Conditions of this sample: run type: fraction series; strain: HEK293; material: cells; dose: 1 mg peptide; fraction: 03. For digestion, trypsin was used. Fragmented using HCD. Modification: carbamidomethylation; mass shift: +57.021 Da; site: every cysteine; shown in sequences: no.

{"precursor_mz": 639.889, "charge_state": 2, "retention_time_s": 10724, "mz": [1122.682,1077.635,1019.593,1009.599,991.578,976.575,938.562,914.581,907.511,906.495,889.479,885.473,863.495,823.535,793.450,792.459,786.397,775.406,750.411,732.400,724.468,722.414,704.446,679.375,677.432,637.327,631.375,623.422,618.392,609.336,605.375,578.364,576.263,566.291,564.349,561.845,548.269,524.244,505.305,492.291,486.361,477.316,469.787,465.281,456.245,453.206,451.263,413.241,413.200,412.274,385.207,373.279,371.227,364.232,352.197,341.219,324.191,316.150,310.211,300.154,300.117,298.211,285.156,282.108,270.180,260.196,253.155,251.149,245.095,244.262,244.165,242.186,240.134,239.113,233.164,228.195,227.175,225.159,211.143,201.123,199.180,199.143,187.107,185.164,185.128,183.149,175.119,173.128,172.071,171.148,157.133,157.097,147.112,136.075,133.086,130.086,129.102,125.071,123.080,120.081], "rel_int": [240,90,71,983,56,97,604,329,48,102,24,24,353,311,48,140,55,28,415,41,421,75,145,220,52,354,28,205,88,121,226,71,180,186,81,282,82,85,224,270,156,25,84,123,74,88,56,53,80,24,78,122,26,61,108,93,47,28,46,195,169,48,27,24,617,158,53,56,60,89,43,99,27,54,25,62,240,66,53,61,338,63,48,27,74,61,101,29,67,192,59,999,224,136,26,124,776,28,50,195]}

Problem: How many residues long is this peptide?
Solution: It has 11 residues.

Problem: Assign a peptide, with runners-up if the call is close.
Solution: [Carbamyl]-LLADVTHLLLK
Certainty: firm

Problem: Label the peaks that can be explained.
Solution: 129.102 = a1, 130.086 = y1-NH3, 147.112 = y1, 157.097 = b1, 157.133 = int(LA-CO), 173.128 = int(VT-CO), 185.128 = int(LA), 199.180 = int(LL-CO), 201.123 = int(VT), 227.175 = int(LL), 239.113 = int(TH), 242.186 = a2, 251.149 = int(HL), 260.196 = y2, 270.180 = b2, 300.154 = int(LAD), 316.150 = int(DVT), 341.219 = b3, 352.197 = int(THL), 364.232 = int(HLL), 373.279 = y3, 412.274 = y7(2+), 451.263 = int(VTHL), 453.206 = int(DVTH), 456.245 = b4, 465.281 = int(THLL), 469.787 = y8(2+), 477.316 = int(HLLL), 486.361 = y4, 505.305 = y9(2+), 561.845 = y10(2+), 623.422 = y5, 631.375 = precursor-NH3(2+), 724.468 = y6, 775.406 = b7-H2O, 823.535 = y7, 906.495 = b8, 938.562 = y8, 1009.599 = y9, 1019.593 = b9, 1122.682 = y10

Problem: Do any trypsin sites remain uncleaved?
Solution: There are none.

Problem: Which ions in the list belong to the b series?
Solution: b1, b2, b3, b4, b8 and b9.